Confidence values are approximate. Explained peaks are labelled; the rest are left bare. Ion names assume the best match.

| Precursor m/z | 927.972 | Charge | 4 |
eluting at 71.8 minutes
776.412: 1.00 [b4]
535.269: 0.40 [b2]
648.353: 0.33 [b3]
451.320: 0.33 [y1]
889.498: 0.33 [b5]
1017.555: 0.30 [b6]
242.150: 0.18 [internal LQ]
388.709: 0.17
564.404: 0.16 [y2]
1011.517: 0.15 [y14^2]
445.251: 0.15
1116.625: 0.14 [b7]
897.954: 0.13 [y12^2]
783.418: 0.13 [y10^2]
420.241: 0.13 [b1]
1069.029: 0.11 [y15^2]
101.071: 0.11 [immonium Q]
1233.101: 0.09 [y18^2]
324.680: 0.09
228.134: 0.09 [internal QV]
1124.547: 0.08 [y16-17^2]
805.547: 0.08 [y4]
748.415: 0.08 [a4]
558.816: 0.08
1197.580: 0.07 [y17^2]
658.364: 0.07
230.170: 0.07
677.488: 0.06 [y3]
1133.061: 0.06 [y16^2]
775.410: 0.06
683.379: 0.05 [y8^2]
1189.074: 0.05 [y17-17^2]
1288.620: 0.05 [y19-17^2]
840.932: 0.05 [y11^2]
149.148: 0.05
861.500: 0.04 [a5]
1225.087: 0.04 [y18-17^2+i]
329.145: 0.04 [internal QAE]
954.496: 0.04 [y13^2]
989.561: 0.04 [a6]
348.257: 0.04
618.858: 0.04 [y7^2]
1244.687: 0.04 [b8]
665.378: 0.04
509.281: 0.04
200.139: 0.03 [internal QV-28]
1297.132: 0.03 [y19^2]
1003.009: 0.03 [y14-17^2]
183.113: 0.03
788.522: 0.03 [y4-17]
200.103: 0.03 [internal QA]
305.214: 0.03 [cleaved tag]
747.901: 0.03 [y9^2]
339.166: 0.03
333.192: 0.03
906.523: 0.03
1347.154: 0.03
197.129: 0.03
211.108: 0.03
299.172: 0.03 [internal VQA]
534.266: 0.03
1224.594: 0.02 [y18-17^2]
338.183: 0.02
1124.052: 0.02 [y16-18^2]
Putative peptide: [TMTpro]-N[Deamidated]DLQLQVQAEQDNLNDAEERC[Carbamidomethyl]DQLIK[TMTpro]
P(correct): 99%
Mods: a TMTpro tag on the N-terminus, deamidation on N1, carbamidomethylation on C21 and a TMTpro tag on K26
Chemical formula: C142[13C]14H256N40[15N]4O57S
Calculated mass: 3707.8558 Da
Bond coverage: 23 of 25
Protein: Myosin-6 (Myh6, Q02566)
Position in protein: 887-912
Species: Mus musculus
Measured neutral mass: 3707.859 Da
Order not fixed by the main ion series: R20-D22

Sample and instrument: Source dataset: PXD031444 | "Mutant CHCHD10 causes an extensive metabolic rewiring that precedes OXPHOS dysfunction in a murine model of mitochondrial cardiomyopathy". The sample was taken from Mus musculus. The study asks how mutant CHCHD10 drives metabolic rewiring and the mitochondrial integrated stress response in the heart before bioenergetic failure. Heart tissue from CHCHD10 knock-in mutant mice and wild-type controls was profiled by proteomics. Experimental condition: material: heart. Enzyme: trypsin. The measurements used Orbitrap Fusion Lumos as the mass spectrometer and HCD for fragmentation.